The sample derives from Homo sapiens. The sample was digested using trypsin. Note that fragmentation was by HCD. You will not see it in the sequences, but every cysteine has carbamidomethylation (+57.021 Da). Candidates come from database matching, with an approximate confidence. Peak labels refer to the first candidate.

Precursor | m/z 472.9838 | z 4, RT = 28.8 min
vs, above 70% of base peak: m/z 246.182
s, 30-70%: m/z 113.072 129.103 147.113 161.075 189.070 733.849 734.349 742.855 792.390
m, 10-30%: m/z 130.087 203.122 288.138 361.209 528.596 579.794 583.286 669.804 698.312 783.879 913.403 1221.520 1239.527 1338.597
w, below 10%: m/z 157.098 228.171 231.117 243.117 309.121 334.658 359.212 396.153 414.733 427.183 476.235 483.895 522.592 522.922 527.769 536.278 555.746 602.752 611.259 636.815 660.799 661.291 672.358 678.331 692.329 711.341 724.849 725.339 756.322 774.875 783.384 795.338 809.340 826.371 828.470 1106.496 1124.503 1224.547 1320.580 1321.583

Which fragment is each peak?
246.182 = y(2)+ | 792.390 = y(14)-H2O++ | 742.855 = y(13)-H2O++ | 189.070 = internal GM | 161.075 = internal GM-CO | 147.113 = y(1)+ | 129.103 = a(2)+ | 203.122 = internal MV-CO | 130.087 = y(1)-NH3+ | 288.138 = b(3)+ | 579.794 = y(10)++ | 361.209 = y(3)+ | 157.098 = b(2)+ | 228.171 = y(2)-H2O+ | 536.278 = y(9)++ | 427.183 = internal PVDD | 672.358 = y(6)+ | 678.331 = y(12)-H2O++ | 636.815 = y(11)++ | 231.117 = internal MV | 476.235 = y(4)+ | 414.733 = y(7)++

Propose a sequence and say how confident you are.
* VGMVETNSQDRPVDDVK (prob. 0.99)

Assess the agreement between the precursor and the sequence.
Against the calculated m/z of 472.9822, the error is +3.4 ppm.